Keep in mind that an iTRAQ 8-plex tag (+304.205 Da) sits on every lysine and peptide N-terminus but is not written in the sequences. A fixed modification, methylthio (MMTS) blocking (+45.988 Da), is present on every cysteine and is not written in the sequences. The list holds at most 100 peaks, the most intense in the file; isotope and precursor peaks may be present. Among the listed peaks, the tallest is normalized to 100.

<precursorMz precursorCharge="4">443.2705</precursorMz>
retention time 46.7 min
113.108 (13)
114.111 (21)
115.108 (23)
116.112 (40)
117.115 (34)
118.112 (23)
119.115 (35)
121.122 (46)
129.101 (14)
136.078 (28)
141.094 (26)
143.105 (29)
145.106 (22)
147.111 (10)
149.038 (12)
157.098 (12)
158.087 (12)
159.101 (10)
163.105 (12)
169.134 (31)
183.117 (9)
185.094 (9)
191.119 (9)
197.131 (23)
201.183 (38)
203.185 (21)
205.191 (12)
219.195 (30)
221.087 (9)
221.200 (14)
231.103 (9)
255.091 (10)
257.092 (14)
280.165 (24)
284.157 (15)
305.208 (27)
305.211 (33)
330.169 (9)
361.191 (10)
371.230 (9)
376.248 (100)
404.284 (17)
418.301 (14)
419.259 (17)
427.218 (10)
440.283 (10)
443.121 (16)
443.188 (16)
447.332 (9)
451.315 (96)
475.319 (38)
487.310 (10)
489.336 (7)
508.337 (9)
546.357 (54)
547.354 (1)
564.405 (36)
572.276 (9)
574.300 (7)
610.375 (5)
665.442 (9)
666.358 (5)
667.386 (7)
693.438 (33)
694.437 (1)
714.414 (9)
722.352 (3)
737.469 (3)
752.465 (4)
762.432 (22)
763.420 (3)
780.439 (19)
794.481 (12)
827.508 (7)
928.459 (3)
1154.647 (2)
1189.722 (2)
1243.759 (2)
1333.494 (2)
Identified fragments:
mz,ion
451.32,y1
564.41,y2
794.48,y4
376.25,b1
475.32,b2
546.36,b3
693.44,b4
762.43,b5-H2O
447.33,a2
330.17,int VTE
427.22,int PVTE
305.21,whole tag
113.11,reporter
114.11,reporter
115.11,reporter
116.11,reporter
117.12,reporter
118.11,reporter
119.12,reporter
121.12,reporter
694.44,b4 M+1
Top hit: AVAFSPVTELK (99%)
Modifications: only the fixed ones; Theoretical neutral mass: 1769.0548 Da; Mass error: -1.1 ppm; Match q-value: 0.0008; Order taken from the database: S5-V7, T8-E9

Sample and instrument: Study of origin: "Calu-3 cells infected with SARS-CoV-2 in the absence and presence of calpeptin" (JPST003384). Material from Homo sapiens was analysed. Conditions of this sample: strain: Calu-3; material: cells. The peptides result from digestion with trypsin. Source instrument: TripleTOF 5600.